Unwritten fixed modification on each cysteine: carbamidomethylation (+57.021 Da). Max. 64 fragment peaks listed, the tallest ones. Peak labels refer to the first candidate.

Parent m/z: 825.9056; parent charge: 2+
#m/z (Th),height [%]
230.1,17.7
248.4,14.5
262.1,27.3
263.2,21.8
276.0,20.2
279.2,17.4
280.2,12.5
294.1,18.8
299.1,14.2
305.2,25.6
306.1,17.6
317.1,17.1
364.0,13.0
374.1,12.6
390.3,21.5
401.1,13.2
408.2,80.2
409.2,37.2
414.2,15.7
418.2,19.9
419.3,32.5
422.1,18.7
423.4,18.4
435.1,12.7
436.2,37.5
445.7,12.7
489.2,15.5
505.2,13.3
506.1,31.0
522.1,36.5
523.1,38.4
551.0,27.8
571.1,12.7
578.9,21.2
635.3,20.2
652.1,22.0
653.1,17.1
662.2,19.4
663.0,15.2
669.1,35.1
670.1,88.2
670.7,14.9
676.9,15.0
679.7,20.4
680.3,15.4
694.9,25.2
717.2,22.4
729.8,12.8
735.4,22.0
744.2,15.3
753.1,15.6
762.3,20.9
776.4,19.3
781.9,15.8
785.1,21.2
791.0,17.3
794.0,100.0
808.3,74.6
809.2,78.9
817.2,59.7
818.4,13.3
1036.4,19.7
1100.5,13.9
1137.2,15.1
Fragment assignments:
ion	m/z
y2	294.1
y5	680.3
y9	1100.5
b4	436.2
b5	551.0
y2-H2O	276.0
y5-H2O	662.2
b4-H2O	418.2
a4	408.2
a5	523.1
y4-H2O or y8-H2O++	506.1
Interpretation: HGQLDAVIHRDDM[Oxidation]K
Posterior probability: 98%
Could also be: none
Modifications: oxidation on M13
Chemical formula: C68H111N23O23S
Mass error: +1.4 ppm
Explained intensity: 20%
From protein: Acetyl-coenzyme A carboxylase carboxyl transferase subunit beta (accD, C0SP93)
Protein's organism: Bacillus subtilis

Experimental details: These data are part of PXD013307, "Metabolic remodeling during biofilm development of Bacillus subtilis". The sample was obtained from Bacillus subtilis subsp. subtilis NCIB 3610 = ATCC 6051 = DSM 10. Proteolysis was carried out with trypsin. Fragmentation used: HCD. MS2 resolution: low (0.5 m/z tolerance).